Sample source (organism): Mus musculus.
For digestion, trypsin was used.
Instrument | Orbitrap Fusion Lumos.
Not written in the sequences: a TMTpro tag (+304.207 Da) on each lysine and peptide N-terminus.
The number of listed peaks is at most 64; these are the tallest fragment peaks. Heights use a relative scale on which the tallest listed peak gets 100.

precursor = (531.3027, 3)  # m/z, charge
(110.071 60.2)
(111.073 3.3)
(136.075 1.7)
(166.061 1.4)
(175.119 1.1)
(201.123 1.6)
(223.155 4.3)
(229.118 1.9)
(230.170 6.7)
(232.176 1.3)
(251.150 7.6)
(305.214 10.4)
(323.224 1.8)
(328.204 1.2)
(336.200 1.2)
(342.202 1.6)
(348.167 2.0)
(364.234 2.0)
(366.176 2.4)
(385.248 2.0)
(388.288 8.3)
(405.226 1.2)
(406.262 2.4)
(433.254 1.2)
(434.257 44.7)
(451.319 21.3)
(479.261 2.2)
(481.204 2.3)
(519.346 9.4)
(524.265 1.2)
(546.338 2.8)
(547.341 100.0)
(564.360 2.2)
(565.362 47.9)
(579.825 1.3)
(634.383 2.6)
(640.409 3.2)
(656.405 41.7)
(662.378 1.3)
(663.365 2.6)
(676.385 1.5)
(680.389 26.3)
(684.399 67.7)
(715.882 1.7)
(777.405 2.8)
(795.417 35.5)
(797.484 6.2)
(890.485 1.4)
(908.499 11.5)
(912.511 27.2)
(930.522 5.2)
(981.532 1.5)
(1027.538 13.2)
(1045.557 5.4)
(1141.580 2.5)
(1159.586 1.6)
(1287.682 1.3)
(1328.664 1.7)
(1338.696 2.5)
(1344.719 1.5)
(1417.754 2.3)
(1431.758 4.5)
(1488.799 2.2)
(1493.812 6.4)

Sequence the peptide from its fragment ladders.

For the precursor at m/z 531.3027 in charge state 3+, the neutral mass is 1590.886 Da.

The y series is read from the C-terminus and starts from water plus a proton (19.018):
y1 451.319: +432.301 = K(+304.21)
y2 565.362: +114.043 = N
y3 680.389: +115.027 = maybe D
y4 795.417: +115.028 = D
y5 908.499: +113.082 = L/I
y6 1045.557: +137.058 = H
Beyond the last y ion, up to the whole peptide (MH+): 546.34 = a mass that would fit E + L/I, after taking off the terminal +304.21

In the b series, reading runs from the N-terminus and begins at a proton (1.007):
b1 434.257: +433.250 = E with the terminal +304.21
b2 547.341: +113.084 = L/I
b3 684.399: +137.058 = H
b4 797.484: +113.085 = L/I
b5 912.511: +115.027 = D
b6 1027.538: +115.027 = maybe D
b7 1141.580: +114.042 = N
The gap from the last b ion to the whole peptide (MH+, less water) is 432.30, which corresponds to K(+304.21)

Partial sequence: ELHLD[gap 115.027]NK. Mass does not tell L from I, so L stands for either.

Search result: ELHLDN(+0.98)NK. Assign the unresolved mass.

N(+0.98) accounts for the 115.027 gap (calc. 115.027).
The peptide's calculated mass is 1590.886 Da.

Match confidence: very high
Explained peaks: 451.319 -> y1, 565.362 -> y2, 680.389 -> y3, 795.417 -> y4, 908.499 -> y5, 1045.557 -> y6, 579.825 -> y7 2+, 434.257 -> b1, 547.341 -> b2, 684.399 -> b3, 797.484 -> b4, 912.511 -> b5, 1027.538 -> b6, 1141.580 -> b7, 662.378 -> y3-H2O, 663.365 -> y3-NH3, 777.405 -> y4-H2O, 890.485 -> y5-H2O, 406.262 -> a1, 519.346 -> a2, 656.405 -> a3, 201.123 -> LD-CO internal, 223.155 -> LH-CO internal, 229.118 -> LD internal, 251.150 -> LH internal, 364.234 -> LHL internal, 366.176 -> HLD internal, 479.261 -> LHLD internal, 481.204 -> HLDN(+0.98) internal, 110.071 -> H immonium, 305.214 -> cleaved tag, 111.073 -> H immonium isotope